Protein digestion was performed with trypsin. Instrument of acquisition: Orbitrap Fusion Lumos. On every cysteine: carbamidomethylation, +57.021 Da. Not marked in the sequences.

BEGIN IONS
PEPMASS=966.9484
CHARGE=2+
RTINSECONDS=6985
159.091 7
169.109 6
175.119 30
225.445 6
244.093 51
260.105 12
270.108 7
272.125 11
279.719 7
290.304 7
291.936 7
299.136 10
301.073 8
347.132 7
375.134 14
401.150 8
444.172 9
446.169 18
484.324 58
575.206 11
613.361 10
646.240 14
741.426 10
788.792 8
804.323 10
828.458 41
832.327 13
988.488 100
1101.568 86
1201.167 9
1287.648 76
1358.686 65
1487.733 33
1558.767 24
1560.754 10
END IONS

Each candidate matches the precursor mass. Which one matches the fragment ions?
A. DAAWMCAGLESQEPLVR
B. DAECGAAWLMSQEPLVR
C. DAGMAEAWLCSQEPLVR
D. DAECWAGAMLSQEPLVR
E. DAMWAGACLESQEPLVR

Candidate C, DAGMAEAWLCSQEPLVR. Matched b and y ions per candidate: 6 for A, 5 for B, 16 for C, 5 for D and 6 for E.

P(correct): 99%
Marked peaks: 159.091 imm(W), 175.119 y1, 244.093 b3, 260.105 internal AGM, 272.125 internal AEA, 375.134 b4, 446.169 b5, 484.324 y4, 575.206 b6, 613.361 y5, 741.426 y6, 828.458 y7, 832.327 b8, 988.488 y8, 1101.568 y9, 1287.648 y10, 1358.686 y11, 1487.733 y12, 1558.767 y13